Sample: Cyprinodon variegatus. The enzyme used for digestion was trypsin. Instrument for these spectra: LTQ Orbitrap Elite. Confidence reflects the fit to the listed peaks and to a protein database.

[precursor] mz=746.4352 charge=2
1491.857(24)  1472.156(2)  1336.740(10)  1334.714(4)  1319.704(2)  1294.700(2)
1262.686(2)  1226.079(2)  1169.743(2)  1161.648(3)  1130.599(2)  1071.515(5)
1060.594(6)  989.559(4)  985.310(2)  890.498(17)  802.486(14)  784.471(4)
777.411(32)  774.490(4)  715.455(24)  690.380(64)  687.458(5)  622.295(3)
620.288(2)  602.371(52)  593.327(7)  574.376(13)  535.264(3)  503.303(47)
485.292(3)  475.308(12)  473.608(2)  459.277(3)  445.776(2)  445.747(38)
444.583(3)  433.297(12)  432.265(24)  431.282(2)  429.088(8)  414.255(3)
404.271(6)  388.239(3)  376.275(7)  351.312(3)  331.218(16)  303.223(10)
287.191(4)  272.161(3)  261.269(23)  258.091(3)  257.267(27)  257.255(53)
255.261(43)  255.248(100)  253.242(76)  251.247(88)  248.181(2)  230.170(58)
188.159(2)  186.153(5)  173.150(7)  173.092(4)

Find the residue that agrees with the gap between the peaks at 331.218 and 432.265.
The spacing comes out at 101.047. That corresponds to threonine (T), residue mass 101.048.

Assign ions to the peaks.
intact tag	230.170
TAV internal	272.161
a1	303.223
b1	331.218
y1	376.275
a2	404.271
b2-18	414.255
b2	432.265
y2	433.297
y6^2	445.747
a3	475.308
b3-18	485.292
b3	503.303
a4	574.376
y3	593.327
b4	602.371
a5	687.458
y4	690.380
b5	715.455
a6	774.490
y5	777.411
b6-18	784.471
b6	802.486
y6	890.498
y7	989.559
y8	1060.594
y9	1161.648
parent	1491.857

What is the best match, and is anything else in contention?
(+229.16)-TTAVLSPC(+57.02)GK(+229.16)
Confidence in the match: 99%
Other contenders: none

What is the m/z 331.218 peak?
The signal at m/z 331.218 corresponds to b1, namely the first residue (T), charge 1+.

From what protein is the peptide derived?
Very long-chain specific acyl-CoA dehydrogenase, mitochondrial (A0A3Q2CGW1), residues 234 to 243; it is shared, with other genes numbering 1.

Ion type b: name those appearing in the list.
b1, b2, b3, b4, b5 and b6.

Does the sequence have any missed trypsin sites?
None were missed.